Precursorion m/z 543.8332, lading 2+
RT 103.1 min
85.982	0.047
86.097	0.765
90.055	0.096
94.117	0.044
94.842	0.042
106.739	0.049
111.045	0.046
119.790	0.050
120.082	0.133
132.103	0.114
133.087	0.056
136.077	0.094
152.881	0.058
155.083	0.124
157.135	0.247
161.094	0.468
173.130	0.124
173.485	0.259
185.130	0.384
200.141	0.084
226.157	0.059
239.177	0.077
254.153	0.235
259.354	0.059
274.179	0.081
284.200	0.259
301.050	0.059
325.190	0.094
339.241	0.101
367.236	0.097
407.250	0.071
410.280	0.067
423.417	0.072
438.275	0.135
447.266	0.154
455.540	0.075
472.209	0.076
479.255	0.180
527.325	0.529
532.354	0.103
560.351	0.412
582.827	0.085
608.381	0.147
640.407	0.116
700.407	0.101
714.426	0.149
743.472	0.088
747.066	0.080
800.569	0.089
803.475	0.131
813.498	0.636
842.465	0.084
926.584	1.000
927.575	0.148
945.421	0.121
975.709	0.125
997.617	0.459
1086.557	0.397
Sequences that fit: {"ALVYLPGVIAA": "99%"}
Mods: none; Theoretical neutral mass: 1085.6485 Da; Precursor mass error: +3.1 ppm; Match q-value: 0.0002; Neutral mass: 1085.652 Da
Assigned peaks: 90.055 is y1 | 161.094 is y2 | 274.179 is y3 | 527.325 is y6 | 640.407 is y7 | 803.475 is y8 | 185.130 is b2 | 284.200 is b3 | 447.266 is b4 | 560.351 is b5 | 714.426 is b7 | 813.498 is b8 | 926.584 is b9 | 997.617 is b10 | 157.135 is a2 | 532.354 is a5 | 155.083 is int(PG) | 254.153 is int(PGV) | 367.236 is int(LPGV) | 438.275 is int(PGVIA) | 86.097 is imm. L/I | 136.077 is imm. Y

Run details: The origin of the sample is Homo sapiens. Sample conditions: run type: fraction series; strain: SK-N-MC expressing HLA-A*02:01; material: cells; health: Ewing sarcoma; treatment: untreated; extract: HLA class I peptides (bb7.2 immunoprecipitation); fraction: 4. The spectra come from peptides that were not subjected to protease digestion. The instrument used was Orbitrap Fusion.